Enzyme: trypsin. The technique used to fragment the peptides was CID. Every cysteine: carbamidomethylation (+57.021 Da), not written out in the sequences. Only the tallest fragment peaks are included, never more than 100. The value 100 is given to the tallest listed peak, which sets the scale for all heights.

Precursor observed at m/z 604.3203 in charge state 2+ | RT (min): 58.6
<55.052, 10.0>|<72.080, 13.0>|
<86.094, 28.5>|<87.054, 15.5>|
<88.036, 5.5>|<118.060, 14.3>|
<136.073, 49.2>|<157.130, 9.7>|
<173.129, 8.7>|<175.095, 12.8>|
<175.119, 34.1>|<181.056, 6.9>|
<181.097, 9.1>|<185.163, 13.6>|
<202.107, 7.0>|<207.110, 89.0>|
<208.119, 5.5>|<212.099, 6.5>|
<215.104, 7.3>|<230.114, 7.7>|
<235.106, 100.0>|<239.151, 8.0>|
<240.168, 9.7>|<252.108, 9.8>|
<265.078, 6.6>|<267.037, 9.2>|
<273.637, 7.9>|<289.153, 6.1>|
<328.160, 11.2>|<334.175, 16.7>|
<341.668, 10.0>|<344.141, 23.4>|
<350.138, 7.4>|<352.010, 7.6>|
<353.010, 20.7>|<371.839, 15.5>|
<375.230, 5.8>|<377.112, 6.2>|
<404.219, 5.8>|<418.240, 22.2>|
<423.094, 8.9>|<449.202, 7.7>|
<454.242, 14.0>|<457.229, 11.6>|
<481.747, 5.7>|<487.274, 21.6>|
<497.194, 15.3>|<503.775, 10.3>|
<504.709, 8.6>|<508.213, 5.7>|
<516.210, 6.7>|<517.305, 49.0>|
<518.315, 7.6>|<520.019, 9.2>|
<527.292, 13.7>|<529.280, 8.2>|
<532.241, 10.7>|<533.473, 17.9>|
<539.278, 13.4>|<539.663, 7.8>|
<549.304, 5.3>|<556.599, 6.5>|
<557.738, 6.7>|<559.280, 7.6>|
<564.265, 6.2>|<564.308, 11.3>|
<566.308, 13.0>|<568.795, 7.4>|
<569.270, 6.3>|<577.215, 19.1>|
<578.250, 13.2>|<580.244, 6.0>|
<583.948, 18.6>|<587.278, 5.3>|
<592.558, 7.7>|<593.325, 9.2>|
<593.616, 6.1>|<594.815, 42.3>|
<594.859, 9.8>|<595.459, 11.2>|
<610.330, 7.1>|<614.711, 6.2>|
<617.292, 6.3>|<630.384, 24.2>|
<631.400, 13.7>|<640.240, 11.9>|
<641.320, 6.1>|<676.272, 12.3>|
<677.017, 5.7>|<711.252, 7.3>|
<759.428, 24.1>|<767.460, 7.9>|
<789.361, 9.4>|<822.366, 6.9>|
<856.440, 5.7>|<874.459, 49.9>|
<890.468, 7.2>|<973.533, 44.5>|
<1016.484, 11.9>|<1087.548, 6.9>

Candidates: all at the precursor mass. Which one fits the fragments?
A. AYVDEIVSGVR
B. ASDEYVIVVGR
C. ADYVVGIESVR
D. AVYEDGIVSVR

Result: A, AYVDEIVSGVR. b and y ions that find a matching peak: 13 for A, 2 for B, 5 for C and 6 for D.

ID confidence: high, 99%
Peak labels:
72.08: Imm-V
86.09: Imm-L/I
136.07: Imm-Y
175.12: y1
207.11: a2
235.11: b2
334.18: b3
418.24: y4
449.20: b4
457.23: internal-VDEI
487.27: y9^2
517.31: y5
568.80: y10^2
578.25: b5
630.38: y6
759.43: y7
856.44: y8-H2O
874.46: y8
973.53: y9